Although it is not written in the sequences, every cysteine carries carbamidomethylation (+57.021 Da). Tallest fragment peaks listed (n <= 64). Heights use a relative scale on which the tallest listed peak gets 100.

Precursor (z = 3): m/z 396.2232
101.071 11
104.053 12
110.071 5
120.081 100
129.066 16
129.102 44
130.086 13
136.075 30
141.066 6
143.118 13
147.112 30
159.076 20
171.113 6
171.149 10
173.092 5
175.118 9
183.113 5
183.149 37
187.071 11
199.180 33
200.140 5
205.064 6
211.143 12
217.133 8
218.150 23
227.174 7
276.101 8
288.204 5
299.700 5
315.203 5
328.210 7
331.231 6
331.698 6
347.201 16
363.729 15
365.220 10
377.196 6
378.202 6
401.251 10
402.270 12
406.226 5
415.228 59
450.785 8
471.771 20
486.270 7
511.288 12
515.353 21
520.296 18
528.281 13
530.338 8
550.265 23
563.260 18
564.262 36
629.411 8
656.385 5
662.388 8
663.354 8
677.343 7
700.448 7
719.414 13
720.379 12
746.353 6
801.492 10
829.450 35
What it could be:
  FPLPVRDQSK, 0.90
Modified residues: none | Theoretical neutral mass: 1185.6506 Da | Intensity explained: 39% | Bonds covered: 4 of 9 | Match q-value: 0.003 | Measured neutral mass: 1185.648 Da | Stretches of unproven order: P4-S9
Ions assigned:
imm Q 101.071
imm F 120.081
y1-H2O 129.102
y1-NH3 130.086
y1 147.112
y3-NH3++ 173.092
a2 217.133
y9+++ 347.201
y7-H2O++ 406.226
y7++ 415.228
y8++ 471.771
y9-H2O++ 511.288
y9++ 520.296
y7 829.450

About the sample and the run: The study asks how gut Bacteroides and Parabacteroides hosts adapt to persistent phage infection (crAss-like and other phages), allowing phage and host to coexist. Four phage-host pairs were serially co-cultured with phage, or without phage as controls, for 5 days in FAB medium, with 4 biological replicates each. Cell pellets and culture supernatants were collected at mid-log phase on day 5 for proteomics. Cleavage enzyme: trypsin. Recorded with HCD fragmentation (instrument: Orbitrap Exploris 480).